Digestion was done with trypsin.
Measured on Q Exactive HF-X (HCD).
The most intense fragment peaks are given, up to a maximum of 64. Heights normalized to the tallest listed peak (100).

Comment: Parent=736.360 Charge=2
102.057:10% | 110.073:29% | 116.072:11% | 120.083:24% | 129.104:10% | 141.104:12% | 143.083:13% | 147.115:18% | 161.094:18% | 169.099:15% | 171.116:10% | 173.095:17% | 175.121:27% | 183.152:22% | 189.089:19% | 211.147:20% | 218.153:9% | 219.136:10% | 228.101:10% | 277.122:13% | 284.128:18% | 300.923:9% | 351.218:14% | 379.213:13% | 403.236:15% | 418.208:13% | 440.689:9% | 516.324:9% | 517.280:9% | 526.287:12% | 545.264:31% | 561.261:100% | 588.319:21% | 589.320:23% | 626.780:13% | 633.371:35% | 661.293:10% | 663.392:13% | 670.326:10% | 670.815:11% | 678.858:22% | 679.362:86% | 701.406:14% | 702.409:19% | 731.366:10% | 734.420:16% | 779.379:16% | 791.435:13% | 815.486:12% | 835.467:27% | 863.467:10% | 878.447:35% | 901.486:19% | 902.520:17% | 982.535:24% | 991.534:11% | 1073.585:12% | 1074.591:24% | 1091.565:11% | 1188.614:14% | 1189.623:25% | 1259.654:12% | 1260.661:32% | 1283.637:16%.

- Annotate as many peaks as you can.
  102.057 (imm. E), 120.083 (imm. F), 129.104 (y1-H2O), 147.115 (y1), 161.094 (a2), 189.089 (b2), 228.101 (b3-H2O), 633.371 (y5), 734.420 (y6), 835.467 (y7), 982.535 (y8), 1283.637 (y11)

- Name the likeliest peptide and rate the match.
  #1 STGDEFTTPEFIK, 99%